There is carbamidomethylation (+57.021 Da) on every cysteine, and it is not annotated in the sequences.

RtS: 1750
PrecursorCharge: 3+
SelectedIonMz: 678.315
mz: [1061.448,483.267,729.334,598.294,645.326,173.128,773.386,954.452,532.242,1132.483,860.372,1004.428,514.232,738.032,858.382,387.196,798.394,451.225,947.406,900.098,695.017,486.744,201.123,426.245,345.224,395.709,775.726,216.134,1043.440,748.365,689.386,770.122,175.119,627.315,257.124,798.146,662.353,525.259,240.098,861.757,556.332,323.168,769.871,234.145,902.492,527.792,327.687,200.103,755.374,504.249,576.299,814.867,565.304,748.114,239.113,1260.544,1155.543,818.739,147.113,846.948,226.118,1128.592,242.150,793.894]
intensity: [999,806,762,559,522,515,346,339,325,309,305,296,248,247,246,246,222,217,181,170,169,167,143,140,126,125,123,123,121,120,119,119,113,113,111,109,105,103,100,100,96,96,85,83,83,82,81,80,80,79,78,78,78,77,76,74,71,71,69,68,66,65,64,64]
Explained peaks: 175.119 = y1 +R, 426.245 = y4 +PGP, 483.267 = y5 +G, 598.294 = y6 +D, 729.334 = y7 +M, 860.372 = y8 +M, 947.406 = y9 +S, 1004.428 = y10 +G, 1061.448 = y11 +G, 1132.483 = y12 +A, 1260.544 = y13 +Q, 532.242 = b5, 645.326 = b6 +L, 773.386 = b7 +Q, 1043.440 = y11-H2O, 514.232 = b5-H2O, 627.315 = b6-H2O, 755.374 = b7-H2O, 1155.543 = b12-H2O, 504.249 = a5, 200.103 = QA internal, 242.150 = LQ internal, 257.124 = QQ internal
Best hit: TPM(ox)SVLQQAGGSMMDGPGPR
Estimated probability: 98%
Next best: nothing close
Calculated mass: 2031.9176 Da
Taxon: Homo sapiens
Residues the ladder does not order: T1-V5, P17-P19

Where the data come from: The sample is from Homo sapiens. For digestion, trypsin was used. The fragments were produced by HCD.